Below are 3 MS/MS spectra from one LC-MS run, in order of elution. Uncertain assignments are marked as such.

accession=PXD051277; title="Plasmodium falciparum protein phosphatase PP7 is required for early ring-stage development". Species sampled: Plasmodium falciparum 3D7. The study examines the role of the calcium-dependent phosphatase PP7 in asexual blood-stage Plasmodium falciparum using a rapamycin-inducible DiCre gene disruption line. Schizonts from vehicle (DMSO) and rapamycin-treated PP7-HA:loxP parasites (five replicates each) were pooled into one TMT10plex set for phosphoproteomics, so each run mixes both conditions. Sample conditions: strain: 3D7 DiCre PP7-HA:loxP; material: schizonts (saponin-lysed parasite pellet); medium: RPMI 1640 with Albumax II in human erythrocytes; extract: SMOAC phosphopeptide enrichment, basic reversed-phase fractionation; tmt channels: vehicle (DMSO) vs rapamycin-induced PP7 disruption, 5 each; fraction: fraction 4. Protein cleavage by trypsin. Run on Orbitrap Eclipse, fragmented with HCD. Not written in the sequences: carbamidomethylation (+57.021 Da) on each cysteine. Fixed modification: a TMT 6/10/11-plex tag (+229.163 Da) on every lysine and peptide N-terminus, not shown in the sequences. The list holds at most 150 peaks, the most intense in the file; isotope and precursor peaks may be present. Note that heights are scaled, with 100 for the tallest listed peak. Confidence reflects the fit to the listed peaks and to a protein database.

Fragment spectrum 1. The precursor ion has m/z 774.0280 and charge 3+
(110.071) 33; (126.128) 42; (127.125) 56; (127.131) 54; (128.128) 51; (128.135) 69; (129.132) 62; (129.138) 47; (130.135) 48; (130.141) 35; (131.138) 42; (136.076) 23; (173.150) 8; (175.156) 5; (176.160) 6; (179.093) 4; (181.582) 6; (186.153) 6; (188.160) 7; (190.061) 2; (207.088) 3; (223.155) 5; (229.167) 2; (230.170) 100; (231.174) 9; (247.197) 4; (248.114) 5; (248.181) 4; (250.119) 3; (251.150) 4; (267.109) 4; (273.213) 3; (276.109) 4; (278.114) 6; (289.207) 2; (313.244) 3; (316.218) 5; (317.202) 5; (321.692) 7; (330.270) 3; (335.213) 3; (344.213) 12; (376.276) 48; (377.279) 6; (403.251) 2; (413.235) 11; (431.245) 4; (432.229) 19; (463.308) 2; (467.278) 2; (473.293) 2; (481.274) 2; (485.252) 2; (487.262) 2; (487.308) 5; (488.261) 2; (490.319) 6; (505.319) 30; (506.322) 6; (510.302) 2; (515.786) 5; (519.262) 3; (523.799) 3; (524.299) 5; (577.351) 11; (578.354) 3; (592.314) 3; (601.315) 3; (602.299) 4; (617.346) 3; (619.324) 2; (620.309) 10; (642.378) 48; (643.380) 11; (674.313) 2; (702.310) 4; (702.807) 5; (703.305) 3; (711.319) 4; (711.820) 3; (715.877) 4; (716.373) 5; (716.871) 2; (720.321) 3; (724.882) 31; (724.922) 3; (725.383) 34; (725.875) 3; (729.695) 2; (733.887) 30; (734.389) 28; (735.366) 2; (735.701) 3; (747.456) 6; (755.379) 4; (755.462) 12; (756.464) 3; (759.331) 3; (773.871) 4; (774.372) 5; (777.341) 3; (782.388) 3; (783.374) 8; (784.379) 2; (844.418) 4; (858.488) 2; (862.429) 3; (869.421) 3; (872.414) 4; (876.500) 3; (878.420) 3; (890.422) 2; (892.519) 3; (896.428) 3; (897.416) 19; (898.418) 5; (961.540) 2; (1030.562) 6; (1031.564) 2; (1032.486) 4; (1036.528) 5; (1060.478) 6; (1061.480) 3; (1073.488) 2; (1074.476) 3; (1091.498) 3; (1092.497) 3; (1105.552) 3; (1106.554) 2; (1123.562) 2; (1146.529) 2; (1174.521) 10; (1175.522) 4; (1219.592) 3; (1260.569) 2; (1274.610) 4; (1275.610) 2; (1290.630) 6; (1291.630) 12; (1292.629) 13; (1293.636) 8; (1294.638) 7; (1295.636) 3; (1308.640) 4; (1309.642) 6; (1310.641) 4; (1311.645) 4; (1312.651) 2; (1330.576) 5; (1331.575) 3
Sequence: SN[Deamidated]STYNYNSS[Phospho]HIHEK, high
Elemental formula: C91[13C]8H149N24[15N]2O36P
Bond coverage: 13 of 14
Taxon: Plasmodium falciparum
Assigned peaks: 230.170 = intact tag; 128.135 = reporter; 129.132 = reporter; 127.125 = reporter; 127.131 = reporter; 128.128 = reporter; 130.135 = reporter; 376.276 = y1; 642.378 = y3; 129.138 = reporter; 126.128 = reporter; 131.138 = reporter; 130.141 = reporter; 110.071 = imm. H; 505.319 = y2; 136.076 = imm. Y; 432.229 = b2; 897.416 = b6; 755.462 = y4; 643.380 = y3 isotope; 620.309 = b4; 1174.521 = b8; 231.174 = intact tag isotope; 783.374 = b5; 321.692 = y3^2; 377.279 = y1 isotope; 1060.478 = b7; 506.322 = y2 isotope; 898.418 = b6 isotope; 1330.576 = b10-H3PO4; 487.308 = y2-H2O; 317.202 = b1; 1032.486 = a7; 1175.522 = b8 isotope; 602.299 = b4-H2O; 755.379 = a5; 519.262 = b3; 756.464 = y4 isotope; 869.421 = a6; 1331.575 = b10-H3PO4 isotope; 592.314 = a4; 892.519 = y5; 1061.480 = b7 isotope; 1146.529 = a8; 289.207 = a1; 961.540 = y6-H3PO4; 784.379 = b5 isotope; 481.274 = y6-H3PO4^2

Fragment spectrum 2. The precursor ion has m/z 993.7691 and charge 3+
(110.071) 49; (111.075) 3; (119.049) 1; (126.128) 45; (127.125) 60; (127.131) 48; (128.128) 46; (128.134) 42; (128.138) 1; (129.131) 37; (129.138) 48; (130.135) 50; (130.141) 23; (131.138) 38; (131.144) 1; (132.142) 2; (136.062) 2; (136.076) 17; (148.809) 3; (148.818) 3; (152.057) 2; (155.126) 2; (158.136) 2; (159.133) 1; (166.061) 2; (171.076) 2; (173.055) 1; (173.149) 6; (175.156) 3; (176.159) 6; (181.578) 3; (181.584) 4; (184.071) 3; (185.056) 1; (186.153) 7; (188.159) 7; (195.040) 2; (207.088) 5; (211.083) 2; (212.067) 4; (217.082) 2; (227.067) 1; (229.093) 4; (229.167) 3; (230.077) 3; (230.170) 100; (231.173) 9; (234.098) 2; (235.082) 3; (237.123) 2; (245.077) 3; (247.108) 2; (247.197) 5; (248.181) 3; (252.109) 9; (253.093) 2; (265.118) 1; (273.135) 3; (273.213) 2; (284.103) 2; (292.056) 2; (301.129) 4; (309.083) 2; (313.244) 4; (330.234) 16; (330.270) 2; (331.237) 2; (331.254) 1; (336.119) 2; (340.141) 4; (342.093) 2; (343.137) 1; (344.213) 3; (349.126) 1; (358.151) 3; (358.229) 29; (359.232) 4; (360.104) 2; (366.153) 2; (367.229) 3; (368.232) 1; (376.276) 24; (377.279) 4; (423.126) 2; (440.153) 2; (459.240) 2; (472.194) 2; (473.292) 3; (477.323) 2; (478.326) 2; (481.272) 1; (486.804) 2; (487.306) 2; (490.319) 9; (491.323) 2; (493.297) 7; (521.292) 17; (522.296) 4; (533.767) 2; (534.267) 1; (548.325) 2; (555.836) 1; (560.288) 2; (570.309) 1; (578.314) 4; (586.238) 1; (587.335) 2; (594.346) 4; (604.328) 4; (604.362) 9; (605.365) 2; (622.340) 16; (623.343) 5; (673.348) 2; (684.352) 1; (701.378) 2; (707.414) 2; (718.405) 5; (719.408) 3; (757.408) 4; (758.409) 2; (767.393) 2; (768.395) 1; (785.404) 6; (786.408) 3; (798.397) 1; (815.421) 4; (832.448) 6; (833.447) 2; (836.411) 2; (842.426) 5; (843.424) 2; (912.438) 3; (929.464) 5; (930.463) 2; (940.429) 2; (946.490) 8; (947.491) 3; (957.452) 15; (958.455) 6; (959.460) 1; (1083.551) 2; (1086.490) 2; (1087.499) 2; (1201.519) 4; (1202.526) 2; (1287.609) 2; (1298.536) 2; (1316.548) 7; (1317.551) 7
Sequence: QYTYGDEDDMNN[Deamidated]GYHNNNNNK, low; QYTYGDEDDMNNGYHNNNNNK as its M+1 isotope, very low; QYTYGDEDDMN[Deamidated]NGYHNNNNNK, very low
The 1 Da shift has two readings: isotope or deamidation.
Taxon: Plasmodium falciparum
Assigned peaks under the best match: 230.170 = intact tag; 127.125 = reporter; 130.135 = reporter; 110.071 = imm. H; 129.138 = reporter; 127.131 = reporter; 128.128 = reporter; 126.128 = reporter; 128.134 = reporter; 131.138 = reporter; 129.131 = reporter; 358.229 = b1; 376.276 = y1; 130.141 = reporter; 521.292 = b2; 136.076 = imm. Y; 622.340 = b3; 330.234 = a1; 957.452 = b6; 252.109 = HN internal; 231.173 = intact tag isotope; 604.362 = y3; 490.319 = y2; 946.490 = y6; 1316.548 = b9; 493.297 = a2; 1317.551 = b9 isotope; 832.448 = y5; 958.455 = b6 isotope; 785.404 = b4; 623.343 = b3 isotope; 842.426 = b5; 929.464 = y6-NH3; 718.405 = y4; 757.408 = a4; 594.346 = a3; 377.279 = y1 isotope; 522.296 = b2 isotope; 301.129 = YH internal; 1201.519 = b8; 815.421 = y5-NH3; 359.232 = b1 isotope; 604.328 = b3-H2O; 229.093 = NN internal; 786.408 = b4 isotope; 947.491 = y6 isotope; 358.151 = GYH internal; 230.077 = NN[Deamidated] internal; 719.408 = y4 isotope; 273.135 = YH-CO internal; 111.075 = imm. H isotope; 245.077 = DE internal; 473.292 = y2-NH3; 1202.526 = b8 isotope; 833.447 = y5 isotope; 342.093 = DED-H2O internal; 605.365 = y3 isotope; 472.194 = GYHN internal; 843.424 = b5 isotope; 237.123 = YT-CO internal; 366.153 = HNN internal; 758.409 = a4 isotope; 930.463 = y6-NH3 isotope; 533.767 = y7-NH3^2; 336.119 = YGD internal; 940.429 = b6-NH3; 1087.499 = b7 isotope; 767.393 = b4-H2O; 1298.536 = b9-H2O; 360.104 = DED internal; 701.378 = y4-NH3; 587.335 = y3-NH3; 247.108 = YT-H2O internal; 1086.490 = b7; 1083.551 = y7; 331.237 = a1 isotope; 491.323 = y2 isotope; 132.142 = reporter isotope; 217.082 = DE-CO internal; 768.395 = b4-H2O isotope; 265.118 = YT internal; 959.460 = b6 2nd isotope; 343.137 = NNN internal; 131.144 = reporter; 534.267 = y7-NH3^2 isotope; 173.055 = GD internal; 227.067 = DE-H2O internal; 128.138 = reporter

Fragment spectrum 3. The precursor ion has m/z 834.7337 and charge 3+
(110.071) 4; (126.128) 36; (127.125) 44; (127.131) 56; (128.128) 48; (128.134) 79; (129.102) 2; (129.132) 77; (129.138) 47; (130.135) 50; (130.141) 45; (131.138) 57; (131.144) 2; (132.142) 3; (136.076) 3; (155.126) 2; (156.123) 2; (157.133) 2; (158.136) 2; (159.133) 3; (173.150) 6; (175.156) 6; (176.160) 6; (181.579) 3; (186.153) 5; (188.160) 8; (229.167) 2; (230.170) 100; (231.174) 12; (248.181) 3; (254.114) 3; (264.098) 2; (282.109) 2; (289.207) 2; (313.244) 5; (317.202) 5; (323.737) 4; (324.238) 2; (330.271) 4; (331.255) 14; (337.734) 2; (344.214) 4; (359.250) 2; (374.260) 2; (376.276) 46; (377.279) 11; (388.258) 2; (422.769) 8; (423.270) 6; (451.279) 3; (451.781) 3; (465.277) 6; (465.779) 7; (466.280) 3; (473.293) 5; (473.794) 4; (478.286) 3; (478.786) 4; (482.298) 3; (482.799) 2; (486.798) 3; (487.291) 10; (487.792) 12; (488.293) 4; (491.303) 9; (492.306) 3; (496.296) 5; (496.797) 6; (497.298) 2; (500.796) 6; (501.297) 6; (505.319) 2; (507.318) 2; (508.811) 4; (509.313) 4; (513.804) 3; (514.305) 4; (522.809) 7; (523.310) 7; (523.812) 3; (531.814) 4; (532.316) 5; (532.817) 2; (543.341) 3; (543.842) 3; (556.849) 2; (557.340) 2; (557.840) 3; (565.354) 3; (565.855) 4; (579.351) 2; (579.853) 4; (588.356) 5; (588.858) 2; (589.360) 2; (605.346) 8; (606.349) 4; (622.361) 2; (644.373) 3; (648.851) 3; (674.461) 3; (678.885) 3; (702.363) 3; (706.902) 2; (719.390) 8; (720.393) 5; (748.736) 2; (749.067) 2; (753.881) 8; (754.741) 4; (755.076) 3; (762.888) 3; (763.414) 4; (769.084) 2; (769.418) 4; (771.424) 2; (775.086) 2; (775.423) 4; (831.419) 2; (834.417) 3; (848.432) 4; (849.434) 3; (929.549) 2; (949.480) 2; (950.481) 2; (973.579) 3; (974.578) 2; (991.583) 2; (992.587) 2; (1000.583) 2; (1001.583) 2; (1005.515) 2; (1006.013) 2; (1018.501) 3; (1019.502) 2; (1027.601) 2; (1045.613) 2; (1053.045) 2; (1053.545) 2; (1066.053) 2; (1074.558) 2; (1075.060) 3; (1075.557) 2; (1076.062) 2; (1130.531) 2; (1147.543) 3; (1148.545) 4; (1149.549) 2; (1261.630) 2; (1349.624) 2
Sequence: SKTS[Phospho]EALES[Phospho]TENNDK as its M+2 isotope, high; SKT[Phospho]SEALES[Phospho]TENNDK as its M+2 isotope, very low
The peaks do not settle the modification site.
Elemental formula: C89[13C]12H171N22[15N]3O43P2
Bond coverage: 9 of 14
Taxon: Plasmodium falciparum
Assigned peaks under the best match: 230.170 = intact tag; 128.134 = reporter; 129.132 = reporter; 131.138 = reporter; 127.131 = reporter; 130.135 = reporter; 128.128 = reporter; 129.138 = reporter; 376.276 = y1; 130.141 = reporter; 127.125 = reporter; 126.128 = reporter; 231.174 = intact tag isotope; 487.792 = b5-H3PO4^2 isotope; 377.279 = y1 isotope; 487.291 = b5-H3PO4^2; 491.303 = y2; 719.390 = y4; 605.346 = y3; 422.769 = b4-H3PO4^2; 522.809 = b6-H3PO4^2; 523.310 = b6-H3PO4^2 isotope; 423.270 = b4-H3PO4^2 isotope; 473.293 = y2-H2O; 317.202 = b1; 720.393 = y4 isotope; 1148.545 = y8-H3PO4 isotope; 488.293 = b5-H3PO4^2 2nd isotope; 606.349 = y3 isotope; 848.432 = y5; 579.853 = b7-H3PO4^2 isotope; 492.306 = y2 isotope; 674.461 = b2; 1147.543 = y8-H3PO4; 523.812 = b6-H3PO4^2 2nd isotope; 132.142 = reporter isotope; 1018.501 = y7-H3PO4; 973.579 = b5-H3PO4; 849.434 = y5 isotope; 702.363 = y4-NH3; 579.351 = b7-H3PO4^2; 337.734 = b2^2; 131.144 = reporter; 950.481 = y6 isotope; 289.207 = a1; 1019.502 = y7-H3PO4 isotope; 388.258 = b3^2; 1149.549 = y8-H3PO4 2nd isotope; 949.480 = y6; 974.578 = b5-H3PO4 isotope; 359.250 = y1-NH3